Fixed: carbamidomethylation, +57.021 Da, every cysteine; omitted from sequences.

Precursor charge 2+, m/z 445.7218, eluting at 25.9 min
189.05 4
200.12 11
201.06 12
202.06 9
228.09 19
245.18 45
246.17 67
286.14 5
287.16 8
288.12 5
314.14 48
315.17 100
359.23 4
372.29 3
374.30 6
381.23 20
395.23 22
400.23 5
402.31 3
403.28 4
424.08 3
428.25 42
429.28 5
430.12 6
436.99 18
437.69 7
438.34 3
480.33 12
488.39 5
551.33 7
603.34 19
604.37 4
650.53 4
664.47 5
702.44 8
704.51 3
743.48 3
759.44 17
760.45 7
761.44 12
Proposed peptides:
* MGVDEALR 0.90
Mods: none
Formula: C36H63N11O13S
Calculated monoisotopic mass: 889.4328 Da
Error: -4.2 ppm
Bond coverage: 5 of 7
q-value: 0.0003
Protein's organism: Bacillus subtilis
Termini: one end was not made by the enzyme
Fragment ions:
ion	m/z
b2	189.05
y3	359.23
b4	403.28
precursor-H2O 2+	436.99
y4	488.39
y5	603.34
y5 iso1	604.37
y6	702.44
y7	759.44
y7 iso1	760.45

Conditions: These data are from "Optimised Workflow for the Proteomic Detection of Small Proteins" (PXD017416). Sampled organism(s): Bacillus subtilis subsp. subtilis str. 168. It compares small protein enrichment on small-pore solid phase material, alternative proteases to trypsin (Lys-C, Arg-C, chymotrypsin) and a proteogenomic search database, and applies the protocol to cells grown under 14 conditions. The sample: strain: 168 trp+; material: cells (intracellular proteins); extract: Arg-C digest; method: LTQ Orbitrap Elite, CID. Proteins were proteolysed with trypsin. Fragmentation = CID. Fragments were measured at unit resolution, so match them within 0.5 m/z.